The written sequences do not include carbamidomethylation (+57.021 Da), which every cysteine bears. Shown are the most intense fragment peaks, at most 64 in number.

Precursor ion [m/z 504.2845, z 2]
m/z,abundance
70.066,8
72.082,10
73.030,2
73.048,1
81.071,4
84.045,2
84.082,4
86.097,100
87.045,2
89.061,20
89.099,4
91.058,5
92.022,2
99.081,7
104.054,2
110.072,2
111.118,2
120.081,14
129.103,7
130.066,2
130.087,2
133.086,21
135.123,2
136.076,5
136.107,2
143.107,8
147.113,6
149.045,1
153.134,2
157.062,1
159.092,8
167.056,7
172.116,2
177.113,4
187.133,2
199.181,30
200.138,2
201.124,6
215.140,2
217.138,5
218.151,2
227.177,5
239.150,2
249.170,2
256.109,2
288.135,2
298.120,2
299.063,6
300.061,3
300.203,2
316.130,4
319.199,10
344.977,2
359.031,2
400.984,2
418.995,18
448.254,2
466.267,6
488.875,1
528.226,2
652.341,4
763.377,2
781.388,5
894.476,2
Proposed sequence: IIEWFTAK, confident, 98%
Elemental formula: C50H74N10O12 | Theoretical neutral mass: 1006.5488 Da | Precursor mass error: +5.6 ppm | Cleavages seen: 7 of 7 | Source protein: Ectonucleotide pyrophosphatase/phosphodiesterase family member 5 (Enpp5, Q9EQG7) | Position in protein: 170-177 | Precursor neutral mass: 1006.554 Da | Order not shown by the fragments: none
Explained peaks: 84.045 E-H2O immonium; 84.082 K-NH3 immonium; 86.097 L/I immonium; 120.081 F immonium; 129.103 y1-H2O; 130.087 y1-NH3; 147.113 y1; 159.092 W immonium; 199.181 a2; 200.138 y2-H2O; 201.124 y2-NH3; 218.151 y2; 227.177 b2; 288.135 internal EW-CO; 298.120 internal EW-H2O; 316.130 internal EW; 319.199 y3; 448.254 y4-H2O; 466.267 y4; 652.341 y5; 763.377 y6-H2O; 781.388 y6; 894.476 y7

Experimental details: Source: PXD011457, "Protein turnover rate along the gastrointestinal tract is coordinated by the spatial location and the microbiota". Derived from Mus musculus. The protease here was trypsin. Fragmentation was done with HCD.